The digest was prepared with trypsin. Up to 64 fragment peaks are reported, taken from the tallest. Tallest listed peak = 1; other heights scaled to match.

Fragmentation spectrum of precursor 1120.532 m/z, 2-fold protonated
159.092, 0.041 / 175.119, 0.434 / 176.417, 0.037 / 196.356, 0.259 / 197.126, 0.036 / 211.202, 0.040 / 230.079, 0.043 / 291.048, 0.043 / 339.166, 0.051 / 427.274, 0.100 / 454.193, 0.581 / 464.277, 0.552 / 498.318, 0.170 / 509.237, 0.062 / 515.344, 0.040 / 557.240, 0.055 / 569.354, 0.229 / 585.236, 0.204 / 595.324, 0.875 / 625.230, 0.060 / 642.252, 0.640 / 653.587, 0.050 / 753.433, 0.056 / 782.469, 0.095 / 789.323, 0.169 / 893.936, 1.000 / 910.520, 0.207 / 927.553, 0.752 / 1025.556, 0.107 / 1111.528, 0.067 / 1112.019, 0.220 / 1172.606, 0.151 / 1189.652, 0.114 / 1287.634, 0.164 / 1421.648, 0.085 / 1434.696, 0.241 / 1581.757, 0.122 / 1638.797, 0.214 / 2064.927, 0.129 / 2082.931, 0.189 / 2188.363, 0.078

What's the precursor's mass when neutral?
The expression (m/z − 1.00728) × 2 evaluates to 2239.049 Da.

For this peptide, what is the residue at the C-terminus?
Arginine, R.

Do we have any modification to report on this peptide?
Yes - cyclisation to pyroglutamate on the N-terminus.

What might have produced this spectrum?
  [Gln->pyro-Glu]-QLNDMGFFDFDQNVAALRR (almost certain, 99%)

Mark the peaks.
[(175.12, "y1"), (197.13, "a2"), (230.08, "internal ND"), (339.17, "b3"), (427.27, "y3-NH3"), (454.19, "b4"), (498.32, "y4-NH3"), (515.34, "y4"), (557.24, "a5"), (569.35, "y5-NH3"), (585.24, "b5"), (595.32, "y10^2+"), (625.23, "b6-NH3"), (642.25, "b6"), (782.47, "y7-NH3"), (789.32, "b7"), (893.94, "y15^2+"), (910.52, "y8-NH3"), (927.55, "y8"), (1025.56, "y9-NH3"), (1111.53, "precursor-H2O^2+"), (1112.02, "precursor-NH3^2+"), (1172.61, "y10-NH3"), (1189.65, "y10"), (1287.63, "y11-NH3"), (1434.70, "y12-NH3"), (1581.76, "y13-NH3"), (1638.80, "y14-NH3")]

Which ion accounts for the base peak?
Ion y15^2+ is the peak at m/z 893.936: the last 15 residues (MGFFDFDQNVAALRR), charge 2+.

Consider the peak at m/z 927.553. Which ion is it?
Peak m/z 927.553 -> y8: the last 8 residues (QNVAALRR), charge 1+.